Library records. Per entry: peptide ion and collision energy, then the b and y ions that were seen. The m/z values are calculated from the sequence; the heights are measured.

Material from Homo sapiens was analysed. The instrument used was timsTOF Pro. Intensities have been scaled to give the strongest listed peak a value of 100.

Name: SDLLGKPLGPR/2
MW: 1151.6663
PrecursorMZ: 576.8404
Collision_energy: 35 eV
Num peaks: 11
272.17 32 y2+
316.15 26 b3+
329.19 21 y3+
429.23 37 b4+
486.26 19 b5+
539.33 100 y5+
614.35 14 b6+
667.42 58 y6+
724.45 48 y7+
837.53 26 y8+
950.61 19 y9+

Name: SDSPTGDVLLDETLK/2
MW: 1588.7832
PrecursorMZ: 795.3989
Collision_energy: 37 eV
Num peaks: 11
490.29 87 y4+
605.31 89 y5+
660.25 100 b7+
718.40 56 y6+
759.32 78 b8+
831.48 85 y7+
930.55 95 y8+
1045.58 29 y9+
1102.60 94 y10+
1203.65 56 y11+
1300.70 89 y12+

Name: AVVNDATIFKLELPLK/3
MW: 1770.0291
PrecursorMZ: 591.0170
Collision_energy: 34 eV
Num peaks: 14
357.25 100 y3+
384.22 36 b4+
470.33 45 y4+
494.32 66 y8++
550.86 38 y9++
599.38 39 y5+
601.38 30 y10++
636.90 41 y11++
712.46 70 y6+
751.43 32 y13++
800.97 58 y14++
812.97 32 b15++
840.56 30 y7+
987.62 43 y8+

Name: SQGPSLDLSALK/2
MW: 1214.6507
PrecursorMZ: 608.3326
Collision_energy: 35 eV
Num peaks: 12
216.10 13 b2+
260.20 21 y2+
273.12 28 b3+
418.27 29 y4+
531.35 24 y5+
646.38 100 y6+
685.32 10 b7+
759.46 62 y7+
846.49 41 y8+
943.55 50 y9+
1000.57 41 y10+
1128.63 33 y11+

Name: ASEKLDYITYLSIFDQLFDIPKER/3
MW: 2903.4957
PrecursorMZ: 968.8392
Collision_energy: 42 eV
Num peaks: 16
509.29 100 y8++
529.30 88 b5+
529.31 72 y4+
592.80 21 b10++
642.39 18 y5+
757.42 47 y6+
760.91 41 y12++
807.39 26 b7+
920.47 43 b8+
1017.57 48 y8+
1021.52 50 b9+
1131.10 10 y18++
1132.06 55 b19++
1188.60 64 b20++
1260.66 31 y10+
1407.73 45 y11+

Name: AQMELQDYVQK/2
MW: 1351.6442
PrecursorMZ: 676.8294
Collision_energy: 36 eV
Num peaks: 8
275.17 100 y2+
537.30 32 y4+
652.33 90 y5+
701.33 46 b6+
780.39 52 y6+
893.47 46 y7+
1022.52 53 y8+
1153.56 60 y9+

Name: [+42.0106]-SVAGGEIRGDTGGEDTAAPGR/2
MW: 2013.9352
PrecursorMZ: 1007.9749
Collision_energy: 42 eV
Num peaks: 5
572.32 100 y6+
869.45 62 b9+
984.47 50 b10+
1085.52 88 b11+
1686.76 9 b18+